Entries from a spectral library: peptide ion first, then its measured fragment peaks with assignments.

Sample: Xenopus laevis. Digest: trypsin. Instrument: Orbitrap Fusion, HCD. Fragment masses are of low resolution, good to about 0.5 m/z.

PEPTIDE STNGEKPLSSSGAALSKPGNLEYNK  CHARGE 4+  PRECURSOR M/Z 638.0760
129.08 = 100 "y1-H2O";
136.09 = 34 "Imm-Y";
143.15 = 18;
147.13 = 30 "y1";
161.01 = 21 "a2";
175.15 = 30;
216.15 = 27;
226.05 = 12;
244.19 = 14 "y2-NH3";
258.16 = 13;
261.19 = 17 "y2";
294.82 = 23;
300.12 = 8;
303.23 = 8 "b3";
321.22 = 8;
329.18 = 9;
397.24 = 9;
399.21 = 9;
405.12 = 12;
406.66 = 23;
433.40 = 11;
439.18 = 20;
468.01 = 14 "y8 2+";
493.29 = 20;
553.26 = 30 "y4";
574.25 = 15;
575.46 = 33 "y10 2+ or y17 3+";
582.38 = 21;
588.30 = 63;
589.29 = 30;
605.50 = 63;
606.41 = 27;
628.99 = 38 "b20 3+";
688.32 = 27;
702.95 = 17 "y13 2+";
722.48 = 16 "y14-H2O 2+";
731.41 = 19 "y14 2+";
787.59 = 17;
789.19 = 24;
791.42 = 18;
814.41 = 12;
827.41 = 14 "b8";
837.37 = 13 "y7";
838.53 = 14;
869.55 = 13;
893.86 = 13;
901.30 = 11;
934.41 = 61 "y8";
935.38 = 27 "y8 M+1";
936.43 = 11;
966.70 = 11;
967.61 = 16;
1031.73 = 6;
1033.46 = 8;
1057.46 = 5;
1062.52 = 9 "y9";
1080.44 = 6;
1098.85 = 6;
1100.65 = 6;
1107.58 = 6;
1128.57 = 5 "b12-NH3";
1149.44 = 12 "y10";
1150.48 = 5 "y10 M+1";
1151.53 = 5;
1213.65 = 4;
1221.58 = 2;
1262.69 = 3 "y11";
1289.43 = 3;
1294.45 = 2;
1299.61 = 2;
1319.64 = 1;
1321.17 = 1;
1328.20 = 2;
1331.75 = 2;
1354.44 = 2;
1391.94 = 2;
1402.76 = 1;
1412.79 = 2;
1418.06 = 2;
1427.75 = 2;
1446.38 = 1;
1483.47 = 1;
1509.82 = 2;
1547.20 = 1;
1577.77 = 2;
1622.84 = 2
Probability correct: 99%